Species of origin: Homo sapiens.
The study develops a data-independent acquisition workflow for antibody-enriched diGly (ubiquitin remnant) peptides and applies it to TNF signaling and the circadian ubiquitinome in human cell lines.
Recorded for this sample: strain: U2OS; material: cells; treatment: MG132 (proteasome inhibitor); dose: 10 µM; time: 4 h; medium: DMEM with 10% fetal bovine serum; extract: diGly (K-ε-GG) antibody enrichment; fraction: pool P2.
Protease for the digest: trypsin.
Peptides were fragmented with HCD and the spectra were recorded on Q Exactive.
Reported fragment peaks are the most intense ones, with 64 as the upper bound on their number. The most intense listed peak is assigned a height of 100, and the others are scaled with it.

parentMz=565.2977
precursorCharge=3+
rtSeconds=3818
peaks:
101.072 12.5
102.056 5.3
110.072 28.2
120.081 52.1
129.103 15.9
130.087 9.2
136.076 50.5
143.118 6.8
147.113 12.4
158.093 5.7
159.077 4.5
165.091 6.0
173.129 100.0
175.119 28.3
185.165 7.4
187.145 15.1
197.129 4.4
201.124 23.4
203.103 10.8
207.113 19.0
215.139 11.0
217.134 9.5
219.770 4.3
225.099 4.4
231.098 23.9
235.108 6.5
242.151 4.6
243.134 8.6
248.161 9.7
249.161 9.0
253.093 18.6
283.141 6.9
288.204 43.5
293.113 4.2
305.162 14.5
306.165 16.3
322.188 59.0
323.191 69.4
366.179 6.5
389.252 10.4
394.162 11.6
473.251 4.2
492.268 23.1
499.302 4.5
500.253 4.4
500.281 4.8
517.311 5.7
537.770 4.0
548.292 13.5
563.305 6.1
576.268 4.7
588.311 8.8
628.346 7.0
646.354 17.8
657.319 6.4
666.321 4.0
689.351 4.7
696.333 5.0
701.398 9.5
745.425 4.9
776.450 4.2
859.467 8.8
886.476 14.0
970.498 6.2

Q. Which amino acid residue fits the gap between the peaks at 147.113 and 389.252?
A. For a gap of 242.139, the match is lysine (K) with a diglycine remnant of ubiquitin, with residue mass 242.138.

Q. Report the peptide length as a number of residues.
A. 13 amino acid residues.

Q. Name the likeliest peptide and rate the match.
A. SLTEYLQNVEQK[+114.0429]K
Conf.: near certain, 99%

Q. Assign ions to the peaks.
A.
m/z 147.113: y1
m/z 389.252: y2
m/z 517.311: y3
m/z 646.354: y4
m/z 745.425: y5
m/z 859.467: y6
m/z 201.124: b2
m/z 129.103: y1-H2O
m/z 130.087: y1-NH3
m/z 499.302: y3-H2O
m/z 500.281: y3-NH3
m/z 628.346: y4-H2O
m/z 970.498: y7-NH3
m/z 576.268: b5-H2O
m/z 689.351: b6-H2O
m/z 173.129: a2
m/z 394.162: internal TEY
m/z 101.072: immonium Q
m/z 102.056: immonium E
m/z 136.076: immonium Y

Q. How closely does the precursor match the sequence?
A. Calculated m/z: 565.2967; error: +1.8 ppm.